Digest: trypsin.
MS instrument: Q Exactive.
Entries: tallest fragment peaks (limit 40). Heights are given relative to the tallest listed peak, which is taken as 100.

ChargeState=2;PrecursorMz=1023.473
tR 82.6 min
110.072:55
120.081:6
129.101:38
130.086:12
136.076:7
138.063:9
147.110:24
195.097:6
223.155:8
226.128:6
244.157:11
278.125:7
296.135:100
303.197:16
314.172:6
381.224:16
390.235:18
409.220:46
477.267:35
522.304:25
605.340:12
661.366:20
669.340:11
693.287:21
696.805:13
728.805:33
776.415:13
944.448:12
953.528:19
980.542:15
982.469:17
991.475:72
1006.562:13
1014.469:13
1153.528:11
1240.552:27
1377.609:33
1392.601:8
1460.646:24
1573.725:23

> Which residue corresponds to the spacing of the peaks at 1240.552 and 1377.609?
A residue mass of 137.059, that of histidine (H), matches the observed gap of 137.057.

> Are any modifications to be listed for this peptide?
Yes; oxidation on M6 and methylthio (MMTS) blocking on C9.

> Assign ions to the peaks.
m/z 110.072: imm(H)
m/z 129.101: y1-H2O+
m/z 130.086: y1-NH3+
m/z 278.125: b3-H2O+
m/z 296.135: b3+
m/z 381.224: a4+
m/z 390.235: y4+
m/z 409.220: b4+
m/z 477.267: y5+
m/z 522.304: b5+
m/z 605.340: b6-CH4SO+
m/z 669.340: b6+
m/z 693.287: b12++
m/z 728.805: b13++
m/z 776.415: y8+
m/z 944.448: y17++
m/z 991.475: precursor-CH4SO++
m/z 1014.469: precursor-H2O++
m/z 1153.528: y11+
m/z 1240.552: y12+
m/z 1377.609: y13+
m/z 1392.601: b13-CH4SO+
m/z 1460.646: y14-CH4SO+

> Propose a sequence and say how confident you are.
TGHILM(ox)HSC(mmts)LDDAISSGVK
Confidence: 99%
Other contenders: none close

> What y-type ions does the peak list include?
y4, y5, y8, y11, y12, y13 and y17.

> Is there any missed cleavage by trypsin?
Count: 0.